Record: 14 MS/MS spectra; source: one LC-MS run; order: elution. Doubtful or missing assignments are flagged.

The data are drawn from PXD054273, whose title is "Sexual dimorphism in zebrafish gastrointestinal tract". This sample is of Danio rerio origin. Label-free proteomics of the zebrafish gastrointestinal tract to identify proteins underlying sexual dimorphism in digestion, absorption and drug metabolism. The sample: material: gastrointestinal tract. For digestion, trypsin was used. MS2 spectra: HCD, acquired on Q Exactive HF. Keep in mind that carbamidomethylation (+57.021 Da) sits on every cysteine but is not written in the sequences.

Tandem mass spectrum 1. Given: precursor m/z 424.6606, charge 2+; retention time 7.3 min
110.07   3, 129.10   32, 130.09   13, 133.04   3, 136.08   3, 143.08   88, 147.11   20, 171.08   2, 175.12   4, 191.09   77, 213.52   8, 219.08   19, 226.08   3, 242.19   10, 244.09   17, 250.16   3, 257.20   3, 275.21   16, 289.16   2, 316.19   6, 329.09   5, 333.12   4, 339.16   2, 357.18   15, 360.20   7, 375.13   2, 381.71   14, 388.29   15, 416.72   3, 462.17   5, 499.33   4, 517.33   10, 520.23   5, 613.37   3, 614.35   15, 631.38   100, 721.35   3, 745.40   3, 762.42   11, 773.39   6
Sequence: (pyro)-QGCCANR
Estimated confidence: 90%
Fragment annotation: 133.04 -> immonium C(cam), 175.12 -> y1+, 289.16 -> y2+, 329.09 -> b3+, 360.20 -> y3+, 520.23 -> y4+
Another precursor seems to contribute: SMNELKK, charge 2, m/z 425.23; its peaks: 147.11 -> y1+, 219.08 -> b2+, 275.21 -> y2+, 333.12 -> b3+, 388.29 -> y3+, 462.17 -> b4+, 517.33 -> y4+, 631.38 -> y5+, 762.42 -> y6+

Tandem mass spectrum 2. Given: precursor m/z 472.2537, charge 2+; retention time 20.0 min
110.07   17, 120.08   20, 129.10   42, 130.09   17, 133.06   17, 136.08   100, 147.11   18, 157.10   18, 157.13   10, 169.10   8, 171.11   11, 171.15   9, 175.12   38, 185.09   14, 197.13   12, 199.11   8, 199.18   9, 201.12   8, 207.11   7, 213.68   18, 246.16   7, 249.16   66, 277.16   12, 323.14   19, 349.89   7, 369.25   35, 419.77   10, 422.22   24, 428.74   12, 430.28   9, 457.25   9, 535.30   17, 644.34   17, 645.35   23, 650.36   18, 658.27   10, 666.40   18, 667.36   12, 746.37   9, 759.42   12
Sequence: SPGLM(ox)VPAR
Estimated confidence: 65%
Fragment annotation: 157.10 -> a2+, 175.12 -> y1+, 185.09 -> b2+, 246.16 -> y2+, 428.74 -> y8++, 759.42 -> y7+

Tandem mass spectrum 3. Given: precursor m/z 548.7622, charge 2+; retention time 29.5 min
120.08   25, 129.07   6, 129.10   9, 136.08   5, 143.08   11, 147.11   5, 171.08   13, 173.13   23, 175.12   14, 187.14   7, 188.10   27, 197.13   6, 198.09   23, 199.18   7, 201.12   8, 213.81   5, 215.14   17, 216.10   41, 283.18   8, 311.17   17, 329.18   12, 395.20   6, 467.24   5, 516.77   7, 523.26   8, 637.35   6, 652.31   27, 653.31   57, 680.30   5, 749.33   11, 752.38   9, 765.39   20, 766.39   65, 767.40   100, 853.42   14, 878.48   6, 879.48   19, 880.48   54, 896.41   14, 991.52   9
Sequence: SLFSEEAGEK
Estimated confidence: 90%
Fragment annotation: 120.08 -> immonium F, 129.10 -> y1-H2O+, 147.11 -> y1+, 173.13 -> a2+, 201.12 -> b2+, 749.33 -> y7+, 896.41 -> y8+

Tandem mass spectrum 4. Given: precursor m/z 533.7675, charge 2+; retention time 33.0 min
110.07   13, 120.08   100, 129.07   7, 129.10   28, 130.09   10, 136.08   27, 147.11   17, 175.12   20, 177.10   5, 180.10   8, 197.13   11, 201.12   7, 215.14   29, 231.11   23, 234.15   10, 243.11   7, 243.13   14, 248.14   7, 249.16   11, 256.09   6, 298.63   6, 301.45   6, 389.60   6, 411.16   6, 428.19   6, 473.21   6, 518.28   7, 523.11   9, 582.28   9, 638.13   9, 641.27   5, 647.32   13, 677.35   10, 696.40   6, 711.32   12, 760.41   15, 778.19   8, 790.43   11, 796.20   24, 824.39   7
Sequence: EILEM(ox)IM(ox)R
Estimated confidence: 99%
Fragment annotation: 175.12 -> y1+, 215.14 -> a2+, 243.13 -> b2+, 518.28 -> y4-CH4SO+, 582.28 -> y4+, 647.32 -> y5-CH4SO+, 711.32 -> y5+, 760.41 -> y6-CH4SO+

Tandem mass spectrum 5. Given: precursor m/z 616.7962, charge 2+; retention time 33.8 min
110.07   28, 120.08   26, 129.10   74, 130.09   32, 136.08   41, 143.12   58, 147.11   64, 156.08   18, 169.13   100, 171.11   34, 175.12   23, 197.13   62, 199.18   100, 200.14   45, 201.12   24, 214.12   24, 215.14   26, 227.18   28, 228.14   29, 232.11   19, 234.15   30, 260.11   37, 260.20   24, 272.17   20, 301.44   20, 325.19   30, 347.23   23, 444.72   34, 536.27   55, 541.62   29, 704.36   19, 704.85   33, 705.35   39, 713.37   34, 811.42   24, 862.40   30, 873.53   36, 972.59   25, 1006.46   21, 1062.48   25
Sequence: AVAEYYPEYK
Estimated confidence: 90%
Fragment annotation: 129.10 -> y1-H2O+, 130.09 -> y1-NH3+, 136.08 -> immonium Y, 143.12 -> a2+, 147.11 -> y1+, 171.11 -> b2+, 536.27 -> y4+, 862.40 -> y6+, 1062.48 -> y8+

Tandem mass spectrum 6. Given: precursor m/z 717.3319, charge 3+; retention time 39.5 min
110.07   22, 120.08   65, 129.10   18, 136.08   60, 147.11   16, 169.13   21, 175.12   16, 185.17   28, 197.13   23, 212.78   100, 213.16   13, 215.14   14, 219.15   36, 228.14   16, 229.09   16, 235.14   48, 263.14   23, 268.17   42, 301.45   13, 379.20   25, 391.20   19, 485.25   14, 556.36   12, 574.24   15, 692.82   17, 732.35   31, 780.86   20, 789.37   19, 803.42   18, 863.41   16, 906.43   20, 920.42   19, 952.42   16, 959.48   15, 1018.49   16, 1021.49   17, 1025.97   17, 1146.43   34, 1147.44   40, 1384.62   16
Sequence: VFNNYQEAYAM(ox)CSGVRPK
Estimated confidence: 90%
Fragment annotation: 120.08 -> immonium F, 129.10 -> y1-H2O+, 136.08 -> immonium Y, 147.11 -> y1+, 219.15 -> a2+, 556.36 -> y5+, 692.82 -> y12++, 803.42 -> y7+, 920.42 -> y16-CH4SO++, 952.42 -> y16++, 1021.49 -> y9+, 1025.97 -> y17++, 1384.62 -> y12+

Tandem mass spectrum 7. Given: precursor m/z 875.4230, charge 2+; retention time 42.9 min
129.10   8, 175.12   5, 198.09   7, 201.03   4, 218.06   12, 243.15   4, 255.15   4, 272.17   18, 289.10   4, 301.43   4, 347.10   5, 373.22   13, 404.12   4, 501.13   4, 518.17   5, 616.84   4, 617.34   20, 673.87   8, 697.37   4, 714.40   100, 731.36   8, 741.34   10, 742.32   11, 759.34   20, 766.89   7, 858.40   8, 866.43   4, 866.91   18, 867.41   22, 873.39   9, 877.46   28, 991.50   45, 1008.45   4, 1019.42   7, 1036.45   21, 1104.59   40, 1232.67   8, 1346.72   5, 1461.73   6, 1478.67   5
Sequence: GCADNKLNYPPFTPR
Estimated confidence: 99%
Fragment annotation: 175.12 -> y1+, 218.06 -> b2+, 243.15 -> NK internal, 255.15 -> y2-NH3+, 272.17 -> y2+, 289.10 -> b3+, 347.10 -> CAD internal, 373.22 -> y3+, 404.12 -> b4+, 501.13 -> b5-NH3+, 518.17 -> b5+, 616.84 -> y10++, 617.34 -> y5+, 673.87 -> y11++, 697.37 -> y6-NH3+, 714.40 -> y6+, 731.36 -> a7+, 741.34 -> b7-H2O+, 742.32 -> b7-NH3+, 759.34 -> b7+, 766.89 -> y13++, 866.43 -> parent-H2O++, 866.91 -> parent-NH3++, 867.41 -> parent-NH3++ 13C, 873.39 -> b8+, 877.46 -> y7+, 991.50 -> y8+, 1008.45 -> a9+, 1019.42 -> b9-NH3+, 1036.45 -> b9+, 1104.59 -> y9+, 1232.67 -> y10+, 1346.72 -> y11+, 1461.73 -> y12+, 1478.67 -> b13+

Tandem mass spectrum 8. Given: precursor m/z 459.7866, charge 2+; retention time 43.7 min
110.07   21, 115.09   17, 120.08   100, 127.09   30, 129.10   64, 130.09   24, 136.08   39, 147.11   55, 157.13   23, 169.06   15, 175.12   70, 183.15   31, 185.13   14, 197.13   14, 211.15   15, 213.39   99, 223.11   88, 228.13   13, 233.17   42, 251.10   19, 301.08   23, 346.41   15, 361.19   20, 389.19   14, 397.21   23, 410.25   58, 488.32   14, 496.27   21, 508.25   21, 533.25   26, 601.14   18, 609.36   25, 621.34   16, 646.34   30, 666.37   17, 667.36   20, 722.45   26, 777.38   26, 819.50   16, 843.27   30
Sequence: VPLLVSYK
Estimated confidence: 99%
Fragment annotation: 129.10 -> y1-H2O+, 130.09 -> y1-NH3+, 136.08 -> immonium Y, 147.11 -> y1+, 197.13 -> b2+, 397.21 -> y3+, 410.25 -> y7++, 496.27 -> y4+, 609.36 -> y5+, 722.45 -> y6+, 819.50 -> y7+

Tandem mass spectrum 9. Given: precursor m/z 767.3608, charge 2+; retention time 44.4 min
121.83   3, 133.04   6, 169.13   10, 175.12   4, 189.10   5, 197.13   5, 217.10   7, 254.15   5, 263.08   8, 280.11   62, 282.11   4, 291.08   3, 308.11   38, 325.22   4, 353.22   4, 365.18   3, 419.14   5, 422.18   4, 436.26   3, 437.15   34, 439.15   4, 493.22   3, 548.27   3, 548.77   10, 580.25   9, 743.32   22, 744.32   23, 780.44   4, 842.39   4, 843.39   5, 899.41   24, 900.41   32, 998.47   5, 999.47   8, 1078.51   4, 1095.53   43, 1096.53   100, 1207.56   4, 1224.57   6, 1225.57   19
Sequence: CPTEEHPFIFTR
Estimated confidence: 60%
Fragment annotation: 133.04 -> a1+, 175.12 -> y1+, 780.44 -> y6+
Another precursor seems to contribute: CFEPVGVYSASCR, charge 2, m/z 766.34; its peaks: 308.11 -> b2+, 422.18 -> y3+, 437.15 -> b3+, 493.22 -> y4+, 580.25 -> y5+, 743.32 -> y6+, 842.39 -> y7+, 899.41 -> y8+, 998.47 -> y9+, 1095.53 -> y10+, 1224.57 -> y11+

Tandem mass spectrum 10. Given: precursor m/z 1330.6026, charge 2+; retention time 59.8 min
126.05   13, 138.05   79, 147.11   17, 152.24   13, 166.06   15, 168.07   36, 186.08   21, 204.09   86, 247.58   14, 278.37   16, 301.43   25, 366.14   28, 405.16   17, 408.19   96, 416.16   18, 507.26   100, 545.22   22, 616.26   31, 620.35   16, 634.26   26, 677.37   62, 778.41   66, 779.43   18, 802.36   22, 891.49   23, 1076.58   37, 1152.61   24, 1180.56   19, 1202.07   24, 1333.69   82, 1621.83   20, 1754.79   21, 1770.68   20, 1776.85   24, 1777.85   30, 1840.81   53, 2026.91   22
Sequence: TGPCFASVSNQM(ox)CQGQLTGIVCTK
Estimated confidence: 90%
Fragment annotation: 147.11 -> y1+, 405.16 -> PCF internal, 408.19 -> y3+, 416.16 -> b4+, 507.26 -> y4+, 545.22 -> b5-H2O+, 616.26 -> b6-H2O+, 620.35 -> y5+, 634.26 -> b6+, 677.37 -> y6+, 778.41 -> y7+, 802.36 -> b8-H2O+, 891.49 -> y8+, 1076.58 -> y10+, 1840.81 -> y16+, 2026.91 -> y18+

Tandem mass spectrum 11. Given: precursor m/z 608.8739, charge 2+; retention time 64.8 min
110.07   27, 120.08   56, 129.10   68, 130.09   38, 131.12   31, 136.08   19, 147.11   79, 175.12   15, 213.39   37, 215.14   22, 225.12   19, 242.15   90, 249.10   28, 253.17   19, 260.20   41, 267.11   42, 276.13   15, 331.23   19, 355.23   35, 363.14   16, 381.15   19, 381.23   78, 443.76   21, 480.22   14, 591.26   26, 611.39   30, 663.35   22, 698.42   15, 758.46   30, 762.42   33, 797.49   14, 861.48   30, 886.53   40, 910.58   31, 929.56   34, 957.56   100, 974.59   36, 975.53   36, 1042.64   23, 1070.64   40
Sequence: LRLEVFQALK
Estimated confidence: 99%
Fragment annotation: 120.08 -> immonium F, 129.10 -> y1-H2O+, 130.09 -> y1-NH3+, 147.11 -> y1+, 253.17 -> b2-NH3+, 260.20 -> y2+, 331.23 -> y3+, 443.76 -> b7++, 611.39 -> b5+, 758.46 -> b6+, 886.53 -> b7+, 929.56 -> y8-H2O+, 957.56 -> b8+, 1070.64 -> b9+

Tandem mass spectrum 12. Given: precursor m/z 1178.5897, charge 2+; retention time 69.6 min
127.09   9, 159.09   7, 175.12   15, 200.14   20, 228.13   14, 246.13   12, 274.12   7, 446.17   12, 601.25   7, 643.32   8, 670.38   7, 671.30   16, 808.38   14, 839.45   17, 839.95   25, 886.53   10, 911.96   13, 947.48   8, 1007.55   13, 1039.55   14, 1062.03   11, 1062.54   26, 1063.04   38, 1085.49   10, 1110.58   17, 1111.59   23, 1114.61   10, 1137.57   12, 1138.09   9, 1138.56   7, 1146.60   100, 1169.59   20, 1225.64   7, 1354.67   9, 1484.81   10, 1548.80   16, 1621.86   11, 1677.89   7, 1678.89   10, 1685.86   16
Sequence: YDLAAHHSELM(ox)SVSQGAIAALR
Estimated confidence: 90%
Fragment annotation: 175.12 -> y1+, 643.32 -> a6+, 671.30 -> b6+, 808.38 -> b7+, 886.53 -> y9+, 911.96 -> y17++, 947.48 -> y18++, 1007.55 -> y20-CH4SO++, 1039.55 -> y20++, 1146.60 -> parent-CH4SO++, 1169.59 -> parent-H2O++, 1484.81 -> y15-CH4SO+, 1548.80 -> y15+, 1621.86 -> y16-CH4SO+, 1685.86 -> y16+

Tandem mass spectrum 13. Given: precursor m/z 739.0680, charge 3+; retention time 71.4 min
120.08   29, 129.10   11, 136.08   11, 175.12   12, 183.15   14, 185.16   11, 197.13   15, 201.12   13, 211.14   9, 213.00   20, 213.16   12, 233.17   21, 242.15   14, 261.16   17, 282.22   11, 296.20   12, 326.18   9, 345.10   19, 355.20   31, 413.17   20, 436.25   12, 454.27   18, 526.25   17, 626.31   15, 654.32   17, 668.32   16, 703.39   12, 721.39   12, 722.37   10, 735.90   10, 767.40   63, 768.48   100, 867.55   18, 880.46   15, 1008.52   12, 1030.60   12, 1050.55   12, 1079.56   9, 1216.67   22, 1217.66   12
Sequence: ASITVPIPAGQTAQIVFQAM(ox)R
Estimated confidence: 90%
Fragment annotation: 120.08 -> immonium F, 175.12 -> y1+, 355.20 -> b4-H2O+, 436.25 -> PIPAG internal, 454.27 -> b5-H2O+, 668.32 -> y5+, 703.39 -> y6-CH4SO+, 767.40 -> y6+, 880.46 -> y7+, 1008.52 -> y8+, 1079.56 -> y9+

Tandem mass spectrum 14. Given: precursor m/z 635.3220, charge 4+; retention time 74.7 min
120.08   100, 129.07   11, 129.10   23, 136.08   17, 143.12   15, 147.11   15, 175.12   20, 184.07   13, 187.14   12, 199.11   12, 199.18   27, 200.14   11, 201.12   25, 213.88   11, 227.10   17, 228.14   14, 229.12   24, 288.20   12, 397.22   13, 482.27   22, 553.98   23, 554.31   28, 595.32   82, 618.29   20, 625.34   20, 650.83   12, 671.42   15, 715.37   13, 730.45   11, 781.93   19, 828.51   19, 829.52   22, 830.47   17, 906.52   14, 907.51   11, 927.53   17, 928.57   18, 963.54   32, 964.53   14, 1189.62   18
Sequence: LNENFLVDFGAEPEGPALAHELR
Estimated confidence: 90%
Fragment annotation: 120.08 -> immonium F, 129.07 -> GA internal, 175.12 -> y1+, 199.11 -> EP-CO internal, 200.14 -> a2+, 227.10 -> EP internal, 228.14 -> b2+, 288.20 -> y2+, 397.22 -> y11+++, 482.27 -> y9++, 554.31 -> y4+, 595.32 -> y11++, 618.29 -> b5+, 625.34 -> y5+, 650.83 -> y12-H2O++, 906.52 -> y8+, 963.54 -> y9+